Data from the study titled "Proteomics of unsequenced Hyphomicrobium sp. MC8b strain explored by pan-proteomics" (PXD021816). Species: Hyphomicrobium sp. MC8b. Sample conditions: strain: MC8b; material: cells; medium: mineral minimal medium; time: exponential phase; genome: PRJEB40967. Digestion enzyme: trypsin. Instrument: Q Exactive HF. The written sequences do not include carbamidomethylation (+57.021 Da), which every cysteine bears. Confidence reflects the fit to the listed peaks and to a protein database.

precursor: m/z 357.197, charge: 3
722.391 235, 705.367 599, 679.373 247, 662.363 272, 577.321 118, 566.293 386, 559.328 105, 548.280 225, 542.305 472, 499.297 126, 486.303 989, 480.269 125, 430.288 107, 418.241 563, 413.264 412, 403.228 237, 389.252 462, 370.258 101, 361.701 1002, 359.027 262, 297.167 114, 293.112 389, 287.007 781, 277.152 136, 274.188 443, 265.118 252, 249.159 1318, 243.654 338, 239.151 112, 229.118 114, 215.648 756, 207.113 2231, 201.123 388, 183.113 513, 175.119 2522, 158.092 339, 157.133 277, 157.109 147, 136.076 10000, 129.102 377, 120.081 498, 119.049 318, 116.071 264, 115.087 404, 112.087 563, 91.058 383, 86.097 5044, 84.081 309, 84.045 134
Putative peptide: AYIYEVRR
Reliability: 0.99
PTMs: none | Explained intensity: 77% | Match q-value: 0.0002 | Protein: Transcription termination/antitermination protein NusA (nusA, A0A1I7NTK1) | Observed mass: 1068.569 Da
Assignments: 136.076 -> imm Y, 86.097 -> imm L/I, 175.119 -> y1, 207.113 -> a2, 249.159 -> YI-CO internal, 361.701 -> y5++, 215.648 -> y3++, 705.367 -> y5-NH3, 112.087 -> imm R-NH3, 418.241 -> y6++, 542.305 -> y4-NH3, 413.264 -> y3-NH3, 293.112 -> YE internal, 201.123 -> EV-CO internal, 158.092 -> y1-NH3, 265.118 -> YE-CO internal, 722.391 -> y5, 548.280 -> YEVR internal, 157.109 -> y1-H2O, 277.152 -> YI internal, 84.045 -> imm E-H2O, 229.118 -> EV internal, 430.288 -> y3, 559.328 -> y4